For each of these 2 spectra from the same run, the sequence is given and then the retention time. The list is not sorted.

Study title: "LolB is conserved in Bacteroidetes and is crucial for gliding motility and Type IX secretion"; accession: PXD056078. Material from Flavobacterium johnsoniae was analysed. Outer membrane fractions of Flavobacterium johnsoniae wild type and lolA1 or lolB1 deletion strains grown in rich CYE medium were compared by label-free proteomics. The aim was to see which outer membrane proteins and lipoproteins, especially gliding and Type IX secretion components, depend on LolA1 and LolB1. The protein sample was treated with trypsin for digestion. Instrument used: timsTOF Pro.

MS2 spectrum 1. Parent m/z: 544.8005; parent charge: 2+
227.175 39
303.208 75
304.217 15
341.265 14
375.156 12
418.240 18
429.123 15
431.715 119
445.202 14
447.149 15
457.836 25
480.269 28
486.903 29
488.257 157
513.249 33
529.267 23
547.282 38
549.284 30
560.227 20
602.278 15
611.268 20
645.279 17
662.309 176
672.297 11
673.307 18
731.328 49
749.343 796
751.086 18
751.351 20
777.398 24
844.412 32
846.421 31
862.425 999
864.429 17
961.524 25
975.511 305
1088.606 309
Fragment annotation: 227.175 [b2], 418.240 [y3], 431.715 [y7^2], 488.257 [y8^2], 529.267 [y4-H2O], 547.282 [y4], 645.279 [y5-NH3], 662.309 [y5], 731.328 [y6-H2O], 749.343 [y6], 844.412 [y7-H2O], 862.425 [y7], 975.511 [y8]
Candidate: ILLSDEDKR
Match probability: 0.99
Eluted at 17.7 min

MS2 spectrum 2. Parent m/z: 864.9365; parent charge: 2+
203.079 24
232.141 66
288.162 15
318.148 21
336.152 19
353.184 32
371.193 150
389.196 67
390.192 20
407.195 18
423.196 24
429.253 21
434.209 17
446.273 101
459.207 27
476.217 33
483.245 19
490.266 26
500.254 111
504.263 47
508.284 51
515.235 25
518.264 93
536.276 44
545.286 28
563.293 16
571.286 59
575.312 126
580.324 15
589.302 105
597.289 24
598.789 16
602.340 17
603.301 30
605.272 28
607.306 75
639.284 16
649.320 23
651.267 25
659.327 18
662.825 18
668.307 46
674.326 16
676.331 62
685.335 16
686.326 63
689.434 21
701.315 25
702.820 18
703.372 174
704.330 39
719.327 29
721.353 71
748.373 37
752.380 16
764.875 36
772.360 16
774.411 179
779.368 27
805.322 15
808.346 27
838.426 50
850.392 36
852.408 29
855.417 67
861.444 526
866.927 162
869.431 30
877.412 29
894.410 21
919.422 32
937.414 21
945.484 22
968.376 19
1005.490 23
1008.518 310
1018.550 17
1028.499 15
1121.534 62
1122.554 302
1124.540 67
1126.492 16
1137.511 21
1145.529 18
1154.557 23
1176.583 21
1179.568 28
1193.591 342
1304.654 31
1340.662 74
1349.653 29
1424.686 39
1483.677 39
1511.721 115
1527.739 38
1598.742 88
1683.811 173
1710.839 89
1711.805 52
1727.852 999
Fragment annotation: 232.141 [y2], 371.193 [b4-H2O], 407.195 [int(STFA)], 446.273 [y4], 518.264 [b5-H2O], 536.276 [b5], 575.312 [y5], 589.302 [b6-H2O], 607.306 [b6], 703.372 [y6], 704.330 [b7-NH3], 721.353 [b7], 764.875 [y14^2], 774.411 [y7], 861.444 [y8], 1008.518 [y9], 1122.554 [y10], 1137.511 [b11-NH3], 1154.557 [b11], 1193.591 [y11], 1340.662 [y12], 1424.686 [y13-NH3], 1511.721 [y14-NH3]
Candidate: SLSTFANFSAQETLGR
Match probability: 0.99
Eluted at 41.3 min